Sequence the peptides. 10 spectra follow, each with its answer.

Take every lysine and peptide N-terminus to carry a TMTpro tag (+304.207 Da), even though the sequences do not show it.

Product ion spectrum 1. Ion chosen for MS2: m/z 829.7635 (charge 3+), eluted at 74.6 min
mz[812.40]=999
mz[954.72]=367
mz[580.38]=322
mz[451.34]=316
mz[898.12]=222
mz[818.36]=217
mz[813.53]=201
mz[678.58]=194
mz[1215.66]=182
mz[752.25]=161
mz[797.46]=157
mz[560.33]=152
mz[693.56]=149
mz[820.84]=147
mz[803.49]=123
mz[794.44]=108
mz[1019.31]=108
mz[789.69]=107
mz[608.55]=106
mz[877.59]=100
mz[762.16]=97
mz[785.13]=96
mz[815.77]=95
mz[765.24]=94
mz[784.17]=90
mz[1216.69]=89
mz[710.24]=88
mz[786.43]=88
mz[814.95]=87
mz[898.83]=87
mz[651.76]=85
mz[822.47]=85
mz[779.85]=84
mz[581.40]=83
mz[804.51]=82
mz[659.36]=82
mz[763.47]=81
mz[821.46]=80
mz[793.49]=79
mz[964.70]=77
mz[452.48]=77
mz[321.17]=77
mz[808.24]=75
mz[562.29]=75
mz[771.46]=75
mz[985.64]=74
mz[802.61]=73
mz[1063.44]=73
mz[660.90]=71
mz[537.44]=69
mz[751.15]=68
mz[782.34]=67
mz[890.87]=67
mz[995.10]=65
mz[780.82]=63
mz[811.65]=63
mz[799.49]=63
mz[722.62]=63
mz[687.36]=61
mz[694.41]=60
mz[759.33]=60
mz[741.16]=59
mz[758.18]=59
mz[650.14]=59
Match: NEDVDPVAASAEYELEK
P(correct): 0.99
Precursor mass error: +0.5 ppm; Matched intensity: 37%
Annotation: y1 451.34 | y2 580.38 | y3 693.56 | y4 822.47 | y5 985.64 | b5 877.59 | b9 1215.66 | b9 2+ 608.55 | b10 2+ 651.76 | b11 2+ 687.36 | b12 2+ 752.25 | b14 2+ 898.12 | b15 2+ 954.72 | b16 2+ 1019.31 | y2-H2O 562.29 | b11-H2O 2+ 678.58 | y1 isotope 452.48 | y2 isotope 581.40 | y3 isotope 694.41 | b9 isotope 1216.69

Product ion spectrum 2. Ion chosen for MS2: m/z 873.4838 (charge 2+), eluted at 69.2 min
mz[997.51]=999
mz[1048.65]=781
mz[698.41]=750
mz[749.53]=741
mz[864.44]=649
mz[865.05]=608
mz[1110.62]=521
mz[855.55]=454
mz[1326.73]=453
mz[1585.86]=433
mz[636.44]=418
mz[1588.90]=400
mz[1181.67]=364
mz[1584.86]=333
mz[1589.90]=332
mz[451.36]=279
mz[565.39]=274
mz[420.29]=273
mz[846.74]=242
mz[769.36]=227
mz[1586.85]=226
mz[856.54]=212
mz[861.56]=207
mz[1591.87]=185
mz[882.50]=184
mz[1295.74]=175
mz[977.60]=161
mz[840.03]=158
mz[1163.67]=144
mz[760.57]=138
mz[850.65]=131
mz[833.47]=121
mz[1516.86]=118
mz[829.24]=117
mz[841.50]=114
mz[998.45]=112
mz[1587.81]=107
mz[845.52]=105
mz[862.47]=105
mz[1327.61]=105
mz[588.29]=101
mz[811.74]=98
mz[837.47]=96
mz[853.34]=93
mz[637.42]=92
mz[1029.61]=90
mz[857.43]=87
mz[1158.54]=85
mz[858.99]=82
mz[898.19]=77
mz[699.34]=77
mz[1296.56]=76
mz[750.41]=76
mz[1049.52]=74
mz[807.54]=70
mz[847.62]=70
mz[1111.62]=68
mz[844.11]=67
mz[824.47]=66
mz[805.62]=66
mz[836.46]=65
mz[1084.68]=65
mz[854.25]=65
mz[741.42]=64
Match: DYDALDIANK
P(correct): 0.99
Precursor mass error: +2.2 ppm; Matched intensity: 52%; Protein: IP17216p (RpL23a, A1A6X4); Protein's organism: Drosophila melanogaster
Annotation: y1 451.36 | y2 565.39 | y3 636.44 | y4 749.53 | y6 977.60 | y7 1048.65 | y9 1326.73 | b1 420.29 | b3 698.41 | b4 769.36 | b5 882.50 | b6 997.51 | b7 1110.62 | b8 1181.67 | b9 1295.74 | a4 741.42 | y8 or b8-H2O 1163.67 | y3 isotope 637.42 | b3 isotope 699.34 | y4 isotope 750.41 | b6 isotope 998.45 | y7 isotope 1049.52 | b7 isotope 1111.62 | b9 isotope 1296.56 | y9 isotope 1327.61

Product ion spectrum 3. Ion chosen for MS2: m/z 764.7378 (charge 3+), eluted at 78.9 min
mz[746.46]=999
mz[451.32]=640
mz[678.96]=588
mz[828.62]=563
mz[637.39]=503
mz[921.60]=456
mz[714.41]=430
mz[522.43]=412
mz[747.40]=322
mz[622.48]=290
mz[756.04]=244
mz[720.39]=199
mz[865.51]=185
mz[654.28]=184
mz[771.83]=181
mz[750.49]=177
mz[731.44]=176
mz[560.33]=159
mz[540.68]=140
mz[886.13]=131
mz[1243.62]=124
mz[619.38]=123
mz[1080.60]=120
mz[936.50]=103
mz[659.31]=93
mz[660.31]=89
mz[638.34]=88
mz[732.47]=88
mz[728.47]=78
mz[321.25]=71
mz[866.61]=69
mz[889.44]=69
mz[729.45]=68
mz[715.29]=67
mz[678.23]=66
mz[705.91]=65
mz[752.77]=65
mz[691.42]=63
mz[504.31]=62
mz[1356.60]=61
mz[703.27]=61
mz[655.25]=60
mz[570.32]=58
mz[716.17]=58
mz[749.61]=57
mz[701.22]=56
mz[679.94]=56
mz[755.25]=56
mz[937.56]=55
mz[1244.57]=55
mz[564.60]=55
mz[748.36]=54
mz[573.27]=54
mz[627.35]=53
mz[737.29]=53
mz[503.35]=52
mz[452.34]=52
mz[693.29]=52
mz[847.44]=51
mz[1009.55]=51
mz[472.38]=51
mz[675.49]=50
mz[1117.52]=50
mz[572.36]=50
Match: DAYPEEAYIADLDAK
P(correct): 0.99
Precursor mass error: +4.2 ppm; Matched intensity: 60%
Annotation: y1 451.32 | y2 522.43 | y3 637.39 | y4 750.49 | y5 865.51 | y6 936.50 | b3 654.28 | b6 1009.55 | b7 1080.60 | b7 2+ 540.68 | b8 1243.62 | b8 2+ 622.48 | b9 1356.60 | b9 2+ 678.96 | b10 2+ 714.41 | b12 2+ 828.62 | b13 2+ 886.13 | b14 2+ 921.60 | y2-H2O 504.31 | y3-H2O 619.38 | y5-H2O 847.44 | b11 2+ or y11 2+ 771.83 | y1 isotope 452.34 | y3 isotope 638.34 | b3 isotope 655.25 | y5 isotope 866.61 | y6 isotope 937.56 | b8 isotope 1244.57

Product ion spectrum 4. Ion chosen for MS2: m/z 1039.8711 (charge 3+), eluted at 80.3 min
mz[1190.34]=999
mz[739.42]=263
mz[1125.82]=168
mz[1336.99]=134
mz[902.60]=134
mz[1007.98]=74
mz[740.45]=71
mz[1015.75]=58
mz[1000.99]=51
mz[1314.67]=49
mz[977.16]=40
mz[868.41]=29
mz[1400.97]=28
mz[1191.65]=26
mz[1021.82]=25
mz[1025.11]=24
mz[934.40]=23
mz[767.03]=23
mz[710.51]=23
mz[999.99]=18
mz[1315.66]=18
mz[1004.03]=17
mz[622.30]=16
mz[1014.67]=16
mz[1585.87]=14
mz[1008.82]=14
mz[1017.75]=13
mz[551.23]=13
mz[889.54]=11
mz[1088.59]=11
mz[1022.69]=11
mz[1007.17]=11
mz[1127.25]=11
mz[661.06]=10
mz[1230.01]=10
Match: SVEAVVSSEGAVIDRPEGYEPPVQEAV
P(correct): 0.90
Precursor mass error: +2.4 ppm; Matched intensity: 82%; Protein: Small ribosomal subunit protein eS1 (RpS3A, P55830); Protein's organism: Drosophila melanogaster
Annotation: y7 739.42 | y8 868.41 | y12 1314.67 | y14 1585.87 | b12 2+ 710.51 | b13 2+ 767.03 | b15 2+ 902.60 | b17 2+ 1015.75 | b19 2+ 1125.82 | b20 2+ 1190.34 | b23 2+ 1336.99 | b24 2+ 1400.97 | y7 isotope 740.45 | y12 isotope 1315.66

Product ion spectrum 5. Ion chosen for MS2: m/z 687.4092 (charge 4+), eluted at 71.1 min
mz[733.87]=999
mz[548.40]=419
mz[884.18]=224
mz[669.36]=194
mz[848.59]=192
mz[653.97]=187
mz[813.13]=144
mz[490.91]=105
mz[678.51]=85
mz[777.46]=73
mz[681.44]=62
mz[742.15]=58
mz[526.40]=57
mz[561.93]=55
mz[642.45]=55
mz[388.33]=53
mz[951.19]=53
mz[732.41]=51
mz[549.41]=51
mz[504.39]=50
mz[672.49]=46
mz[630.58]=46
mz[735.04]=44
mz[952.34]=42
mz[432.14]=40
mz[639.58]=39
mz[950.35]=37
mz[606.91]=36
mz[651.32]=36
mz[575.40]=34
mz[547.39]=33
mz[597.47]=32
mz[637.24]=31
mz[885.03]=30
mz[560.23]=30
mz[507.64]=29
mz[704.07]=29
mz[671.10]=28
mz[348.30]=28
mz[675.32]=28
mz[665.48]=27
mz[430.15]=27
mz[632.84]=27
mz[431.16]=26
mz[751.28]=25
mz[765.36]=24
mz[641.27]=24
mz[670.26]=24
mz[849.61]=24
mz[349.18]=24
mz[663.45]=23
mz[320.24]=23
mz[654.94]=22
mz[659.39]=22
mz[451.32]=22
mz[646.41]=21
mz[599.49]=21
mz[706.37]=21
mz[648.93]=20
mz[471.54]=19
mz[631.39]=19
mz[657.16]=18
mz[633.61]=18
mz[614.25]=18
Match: GAPGAAAAAAAGAAGAAAAAAKPK
P(correct): 0.90
Precursor mass error: +0.2 ppm; Matched intensity: 26%; Protein: Protein 4.1 homolog (cora, Q9V8R9); Protein's organism: Drosophila melanogaster
Annotation: y1 451.32 | y2 548.40 | y3 2+ 490.91 | b19 2+ 813.13 | b20 2+ 848.59 | b21 2+ 884.18 | y2 isotope 549.41

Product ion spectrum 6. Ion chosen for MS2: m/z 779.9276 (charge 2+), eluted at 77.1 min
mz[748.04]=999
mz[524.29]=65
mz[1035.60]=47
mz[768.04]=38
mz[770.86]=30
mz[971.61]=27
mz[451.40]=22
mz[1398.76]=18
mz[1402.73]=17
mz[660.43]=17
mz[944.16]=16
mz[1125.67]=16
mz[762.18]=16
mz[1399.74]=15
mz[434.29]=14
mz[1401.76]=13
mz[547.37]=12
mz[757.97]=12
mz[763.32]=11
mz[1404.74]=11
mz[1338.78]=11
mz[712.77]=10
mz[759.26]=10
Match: ELLLM[Oxidation]DTTFR
P(correct): 0.90
Precursor mass error: +0.6 ppm; Matched intensity: 13%; Protein: Pyruvate carboxylase (Pcb, Q0E9E2); Protein's organism: Drosophila melanogaster
Annotation: y4 524.29 | b1 434.29 | b2 547.37 | b3 660.43 | b6 1035.60 | precursor-H2O 2+ 770.86

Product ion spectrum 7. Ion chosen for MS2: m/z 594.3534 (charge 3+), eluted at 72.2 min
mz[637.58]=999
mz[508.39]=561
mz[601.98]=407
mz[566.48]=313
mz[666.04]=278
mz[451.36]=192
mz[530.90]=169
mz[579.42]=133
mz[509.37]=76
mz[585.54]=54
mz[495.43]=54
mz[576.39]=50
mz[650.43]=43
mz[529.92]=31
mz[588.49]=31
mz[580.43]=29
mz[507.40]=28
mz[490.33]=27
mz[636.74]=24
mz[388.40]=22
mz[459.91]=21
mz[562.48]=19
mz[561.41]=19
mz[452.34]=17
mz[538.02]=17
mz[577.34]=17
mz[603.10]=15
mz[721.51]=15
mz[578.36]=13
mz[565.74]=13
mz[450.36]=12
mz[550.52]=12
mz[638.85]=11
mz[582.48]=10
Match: ESLAAAAAAAAAGK
P(correct): 0.90
Precursor mass error: +2.5 ppm; Matched intensity: 87%; Protein: Serine-arginine repetitive matrix 2/3/4, isoform F (Srrm234, A8JNI2); Protein's organism: Drosophila melanogaster
Annotation: y1 451.36 | y2 508.39 | y3 579.42 | y4 650.43 | b9 2+ 530.90 | b10 2+ 566.48 | b11 2+ 601.98 | b12 2+ 637.58 | b13 2+ 666.04 | y2-H2O 490.33 | y1 isotope 452.34 | y2 isotope 509.37 | y3 isotope 580.43

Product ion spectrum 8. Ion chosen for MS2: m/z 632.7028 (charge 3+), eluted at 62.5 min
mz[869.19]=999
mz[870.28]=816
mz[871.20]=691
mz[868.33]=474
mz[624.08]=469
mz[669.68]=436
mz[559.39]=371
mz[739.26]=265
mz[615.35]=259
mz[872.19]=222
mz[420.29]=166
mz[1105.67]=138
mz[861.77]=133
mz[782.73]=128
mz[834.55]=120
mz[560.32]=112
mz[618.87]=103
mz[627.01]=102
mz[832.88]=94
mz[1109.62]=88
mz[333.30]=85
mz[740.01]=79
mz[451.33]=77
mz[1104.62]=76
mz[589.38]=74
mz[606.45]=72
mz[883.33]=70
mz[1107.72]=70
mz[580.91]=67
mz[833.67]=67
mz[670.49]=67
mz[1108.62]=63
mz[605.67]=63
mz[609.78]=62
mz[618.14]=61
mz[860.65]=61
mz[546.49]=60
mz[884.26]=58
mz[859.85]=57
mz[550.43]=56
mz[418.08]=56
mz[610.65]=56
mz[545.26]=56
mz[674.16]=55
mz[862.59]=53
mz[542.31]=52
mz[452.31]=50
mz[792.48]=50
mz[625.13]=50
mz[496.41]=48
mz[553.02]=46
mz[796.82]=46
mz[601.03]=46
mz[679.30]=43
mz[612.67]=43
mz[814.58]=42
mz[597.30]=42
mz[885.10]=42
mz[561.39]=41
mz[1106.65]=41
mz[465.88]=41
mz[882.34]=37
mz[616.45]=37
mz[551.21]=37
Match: DMAGLLKPESAR
P(correct): 0.99
Precursor mass error: +3.7 ppm; Matched intensity: 24%
Annotation: y3 333.30 | y5 559.39 | y6 2+ 496.41 | y7 1104.62 | y7 2+ 553.02 | y11 2+ 739.26 | b1 420.29 | b4 679.30 | b5 792.48 | b7 2+ 669.68 | b9 2+ 782.73 | b11 2+ 861.77 | precursor-H2O 3+ 627.01 | y5 isotope 560.32

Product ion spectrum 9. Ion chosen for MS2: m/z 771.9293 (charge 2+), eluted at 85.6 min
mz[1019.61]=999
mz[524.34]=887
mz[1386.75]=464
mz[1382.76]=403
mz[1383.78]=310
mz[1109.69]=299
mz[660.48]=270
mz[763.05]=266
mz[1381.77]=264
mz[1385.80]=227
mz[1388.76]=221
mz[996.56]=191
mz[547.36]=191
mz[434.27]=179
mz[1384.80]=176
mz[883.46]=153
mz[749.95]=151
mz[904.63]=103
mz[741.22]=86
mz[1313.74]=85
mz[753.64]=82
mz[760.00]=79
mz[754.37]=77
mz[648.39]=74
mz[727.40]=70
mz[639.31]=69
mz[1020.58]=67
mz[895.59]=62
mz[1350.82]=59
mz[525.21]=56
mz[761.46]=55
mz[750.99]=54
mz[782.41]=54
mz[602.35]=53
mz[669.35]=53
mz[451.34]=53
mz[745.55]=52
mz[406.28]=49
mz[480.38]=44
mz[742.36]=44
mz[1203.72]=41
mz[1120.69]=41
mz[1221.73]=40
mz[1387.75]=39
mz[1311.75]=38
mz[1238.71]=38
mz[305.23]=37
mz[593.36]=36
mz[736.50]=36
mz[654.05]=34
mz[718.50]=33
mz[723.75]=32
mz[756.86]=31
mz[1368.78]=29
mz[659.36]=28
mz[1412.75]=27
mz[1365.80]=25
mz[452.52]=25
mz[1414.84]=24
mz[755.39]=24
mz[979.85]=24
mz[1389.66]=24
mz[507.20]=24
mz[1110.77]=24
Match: ELLLMDTTFR
P(correct): 0.99
Precursor mass error: -0.5 ppm; Matched intensity: 52%; Protein: Pyruvate carboxylase (Pcb, Q0E9E2); Protein's organism: Drosophila melanogaster
Annotation: y4 524.34 | y5 639.31 | y7 883.46 | y8 996.56 | y9 1109.69 | b1 434.27 | b2 547.36 | b3 660.48 | b5 904.63 | b6 1019.61 | b7 1120.69 | b8 1221.73 | b9 1368.78 | y2-NH3 305.23 | y4-NH3 507.20 | b8-H2O 1203.72 | b9-H2O 1350.82 | a4 745.55 | precursor-H2O 2+ 763.05 | y4 isotope 525.21 | b6 isotope 1020.58 | y9 isotope 1110.77

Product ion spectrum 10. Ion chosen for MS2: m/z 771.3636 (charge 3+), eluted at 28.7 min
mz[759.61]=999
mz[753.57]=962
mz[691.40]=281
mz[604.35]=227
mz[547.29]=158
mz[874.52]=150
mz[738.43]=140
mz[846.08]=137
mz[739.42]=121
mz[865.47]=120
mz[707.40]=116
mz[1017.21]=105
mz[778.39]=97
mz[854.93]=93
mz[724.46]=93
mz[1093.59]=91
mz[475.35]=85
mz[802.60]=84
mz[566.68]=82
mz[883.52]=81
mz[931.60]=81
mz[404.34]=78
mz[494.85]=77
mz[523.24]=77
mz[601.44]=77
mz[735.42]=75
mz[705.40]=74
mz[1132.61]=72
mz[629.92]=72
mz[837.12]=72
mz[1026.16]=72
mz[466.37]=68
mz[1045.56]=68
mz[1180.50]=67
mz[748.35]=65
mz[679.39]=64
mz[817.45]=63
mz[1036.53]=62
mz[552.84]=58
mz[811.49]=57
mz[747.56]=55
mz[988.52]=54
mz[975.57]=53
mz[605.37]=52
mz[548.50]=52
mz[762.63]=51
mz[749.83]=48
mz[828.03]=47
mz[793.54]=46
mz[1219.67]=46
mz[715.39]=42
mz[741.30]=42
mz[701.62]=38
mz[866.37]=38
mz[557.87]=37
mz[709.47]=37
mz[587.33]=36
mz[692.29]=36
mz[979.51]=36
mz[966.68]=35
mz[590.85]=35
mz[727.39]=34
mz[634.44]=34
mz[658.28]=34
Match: VAGGGGGGGGGGSSGGNSSSGPSTSR
P(correct): 0.99
Precursor mass error: -0.9 ppm; Matched intensity: 45%; Protein: U4/U6.U5 small nuclear ribonucleoprotein 27 kDa protein (ytr, Q8I7W6); Protein's organism: Drosophila melanogaster
Annotation: y5 547.29 | y6 604.35 | y7 691.40 | y8 778.39 | y9 865.47 | y10 979.51 | y11 1036.53 | y12 1093.59 | y13 1180.50 | y13 2+ 590.85 | y14 2+ 634.44 | y18 2+ 748.35 | b1 404.34 | b2 475.35 | b8 817.45 | b9 874.52 | b10 931.60 | b11 988.52 | b12 1045.56 | b13 1132.61 | b13 2+ 566.68 | b14 1219.67 | b17 2+ 724.46 | b19 2+ 811.49 | b20 2+ 854.93 | b21 2+ 883.52 | b23 2+ 975.57 | b24 2+ 1026.16 | y6-NH3 587.33 | b19-H2O 2+ 802.60 | b20-H2O 2+ 846.08 | b24-H2O 2+ 1017.21 | y6 isotope 605.37 | y7 isotope 692.29 | y9 isotope 866.37

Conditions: Sampled organism(s): Drosophila melanogaster. Streptavidin pull-down of biotinylated proteins from larval brains, on-bead LysC/trypsin digestion, TMTpro labelling, high-pH reversed-phase fractionation; nanoLC C18 on Orbitrap Fusion Lumos, data-dependent SPS-MS3 reporter quantitation. Experimental condition: material: larval brain; extract: streptavidin pull-down of biotinylated proteins. Digested with trypsin. How were the spectra acquired? On Orbitrap Fusion Lumos, using CID. MS2 resolution: low (0.5 m/z tolerance).